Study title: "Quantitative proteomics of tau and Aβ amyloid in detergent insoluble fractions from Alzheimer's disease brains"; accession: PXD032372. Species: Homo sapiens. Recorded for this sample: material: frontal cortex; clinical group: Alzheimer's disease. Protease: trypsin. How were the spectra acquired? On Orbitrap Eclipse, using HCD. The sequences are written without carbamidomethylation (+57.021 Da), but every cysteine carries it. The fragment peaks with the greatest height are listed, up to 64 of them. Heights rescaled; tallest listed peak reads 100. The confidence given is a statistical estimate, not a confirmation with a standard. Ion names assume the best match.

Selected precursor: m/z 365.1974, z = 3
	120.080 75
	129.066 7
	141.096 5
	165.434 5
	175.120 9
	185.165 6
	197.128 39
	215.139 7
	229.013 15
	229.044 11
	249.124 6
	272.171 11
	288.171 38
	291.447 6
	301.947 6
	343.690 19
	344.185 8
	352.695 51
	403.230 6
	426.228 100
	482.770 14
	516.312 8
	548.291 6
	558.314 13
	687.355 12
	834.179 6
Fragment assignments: 175.120 (y(1)); 272.171 (y(2)); 288.171 (y(4)^2+); 352.695 (y(5)^2+); 426.228 (y(6)^2+); 482.770 (y(7)^2+); 558.314 (y(4)-NH3); 687.355 (y(5)-NH3); 343.690 (y(5)-H2O^2+); 344.185 (y(5)-NH3^2+); 215.139 (a(2)); 120.080 (immonium F)
Likeliest peptide: ELFEFRPR (prob. 99%)
Mods: none | Monoisotopic mass: 1092.5716 Da | Intensity explained: 73% | Cleavages seen: 6 of 7 | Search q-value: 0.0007 | From protein: Insulin receptor substrate 2 (IRS2, Q9Y4H2) | Species: Homo sapiens | Observed mass: 1092.570 Da | Order taken from the database: F5-R6